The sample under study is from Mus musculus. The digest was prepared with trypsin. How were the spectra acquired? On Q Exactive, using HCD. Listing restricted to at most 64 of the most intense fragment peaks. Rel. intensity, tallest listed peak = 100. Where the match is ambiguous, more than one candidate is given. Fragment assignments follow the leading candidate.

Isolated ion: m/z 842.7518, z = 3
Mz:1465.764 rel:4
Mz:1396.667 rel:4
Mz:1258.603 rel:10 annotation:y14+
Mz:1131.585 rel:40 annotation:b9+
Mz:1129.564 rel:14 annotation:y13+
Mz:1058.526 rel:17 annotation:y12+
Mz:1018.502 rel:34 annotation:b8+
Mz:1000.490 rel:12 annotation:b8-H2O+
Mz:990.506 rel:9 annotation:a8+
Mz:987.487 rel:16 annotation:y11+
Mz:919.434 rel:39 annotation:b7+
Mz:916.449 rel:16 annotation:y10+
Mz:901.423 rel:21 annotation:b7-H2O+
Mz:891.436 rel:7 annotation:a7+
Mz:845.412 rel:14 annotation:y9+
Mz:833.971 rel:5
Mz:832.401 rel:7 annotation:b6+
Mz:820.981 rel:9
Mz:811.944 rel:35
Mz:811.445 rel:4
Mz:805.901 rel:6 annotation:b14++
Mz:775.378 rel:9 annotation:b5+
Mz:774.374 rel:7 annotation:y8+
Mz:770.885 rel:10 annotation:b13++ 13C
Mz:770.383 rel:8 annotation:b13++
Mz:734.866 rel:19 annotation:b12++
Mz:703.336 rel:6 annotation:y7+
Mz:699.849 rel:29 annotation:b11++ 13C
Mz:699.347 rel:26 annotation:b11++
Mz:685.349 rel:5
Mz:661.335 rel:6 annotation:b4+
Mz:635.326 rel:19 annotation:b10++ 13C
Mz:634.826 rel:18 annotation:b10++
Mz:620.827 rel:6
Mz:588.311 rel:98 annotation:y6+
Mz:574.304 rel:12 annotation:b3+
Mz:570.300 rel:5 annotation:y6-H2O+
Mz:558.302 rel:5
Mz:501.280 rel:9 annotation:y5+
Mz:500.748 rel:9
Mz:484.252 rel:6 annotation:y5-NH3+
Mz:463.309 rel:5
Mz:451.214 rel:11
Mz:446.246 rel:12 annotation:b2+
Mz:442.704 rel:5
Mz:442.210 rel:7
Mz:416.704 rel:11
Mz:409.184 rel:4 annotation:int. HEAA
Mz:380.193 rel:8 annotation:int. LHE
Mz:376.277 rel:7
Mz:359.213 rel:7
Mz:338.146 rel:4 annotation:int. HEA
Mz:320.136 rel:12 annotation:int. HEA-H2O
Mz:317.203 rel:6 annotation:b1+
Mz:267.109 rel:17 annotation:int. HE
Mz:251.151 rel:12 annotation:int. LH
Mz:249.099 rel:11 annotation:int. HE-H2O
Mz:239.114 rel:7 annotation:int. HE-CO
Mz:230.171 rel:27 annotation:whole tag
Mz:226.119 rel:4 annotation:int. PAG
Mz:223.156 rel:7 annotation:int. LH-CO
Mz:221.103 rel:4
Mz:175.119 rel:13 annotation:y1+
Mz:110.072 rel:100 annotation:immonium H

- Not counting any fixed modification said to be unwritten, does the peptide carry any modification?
  Yes, report a TMT 6/10/11-plex tag on the N-terminus.

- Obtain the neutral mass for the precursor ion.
  (m/z − 1.00728) × 3 = 2525.234 Da.

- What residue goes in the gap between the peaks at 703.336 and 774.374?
  Spacing 71.038 -> alanine (A), residue mass 71.037.

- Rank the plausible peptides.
  [+229.1629]-SEQSNGSVLHEAAAAAADSPAGTR (confidence 99%)

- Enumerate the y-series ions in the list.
  y1, y5, y6, y7, y8, y9, y10, y11, y12, y13 and y14.

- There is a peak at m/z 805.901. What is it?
  At m/z 805.901: b14++, corresponding to the first 14 residues (SEQSNGSVLHEAAA), charge 2+.